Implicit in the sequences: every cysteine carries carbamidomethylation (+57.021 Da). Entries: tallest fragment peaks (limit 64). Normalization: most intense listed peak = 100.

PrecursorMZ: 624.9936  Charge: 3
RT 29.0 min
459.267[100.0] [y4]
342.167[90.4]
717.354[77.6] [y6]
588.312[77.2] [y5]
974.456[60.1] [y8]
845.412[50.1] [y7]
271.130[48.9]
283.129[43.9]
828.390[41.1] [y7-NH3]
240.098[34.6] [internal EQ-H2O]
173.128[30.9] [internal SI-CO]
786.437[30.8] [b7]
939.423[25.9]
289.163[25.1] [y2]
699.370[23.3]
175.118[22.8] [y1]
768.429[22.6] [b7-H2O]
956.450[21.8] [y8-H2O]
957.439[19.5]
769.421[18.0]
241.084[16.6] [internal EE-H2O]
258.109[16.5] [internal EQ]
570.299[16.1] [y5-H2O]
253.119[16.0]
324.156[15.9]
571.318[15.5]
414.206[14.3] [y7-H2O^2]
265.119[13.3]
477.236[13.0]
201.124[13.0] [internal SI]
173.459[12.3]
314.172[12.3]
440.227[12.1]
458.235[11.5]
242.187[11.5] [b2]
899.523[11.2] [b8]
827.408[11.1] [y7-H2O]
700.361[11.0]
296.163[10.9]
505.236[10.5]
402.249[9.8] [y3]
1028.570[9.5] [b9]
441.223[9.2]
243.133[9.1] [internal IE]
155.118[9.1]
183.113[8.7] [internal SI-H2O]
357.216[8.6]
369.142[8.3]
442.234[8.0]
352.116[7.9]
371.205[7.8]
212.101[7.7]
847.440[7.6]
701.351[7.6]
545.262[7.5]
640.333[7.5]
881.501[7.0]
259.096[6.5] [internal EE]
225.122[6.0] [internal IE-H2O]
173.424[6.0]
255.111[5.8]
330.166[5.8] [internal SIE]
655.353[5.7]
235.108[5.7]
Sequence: LKSIEQSIEQEEGLNR
Est. probability: 0.99
Elemental formula: C78H133N23O30 | Calculated monoisotopic mass: 1871.9589 Da | Matched intensity: 58% | Bond coverage: 10 of 15 | Protein match: Syntaxin-1A (Stx1a, O35526) | Residues whose order the peaks leave open: L1-K2, S3-S7

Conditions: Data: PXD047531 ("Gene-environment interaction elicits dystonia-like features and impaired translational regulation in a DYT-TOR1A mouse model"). Organism: Mus musculus. Tissue lysed in RIPA buffer, acetone precipitated, reduced and alkylated, separated by SDS-PAGE, each lane cut into 15 slices and digested in-gel with trypsin; nanoLC-MS/MS on Orbitrap Fusion, 30 min C18 gradient, HCD, data-dependent label-free acquisition. Sample details: material: cerebral cortex; treatment: naive (no nerve injury); fraction: 5. The protease here was trypsin. Precursors were fragmented using HCD; instrument: Orbitrap Fusion.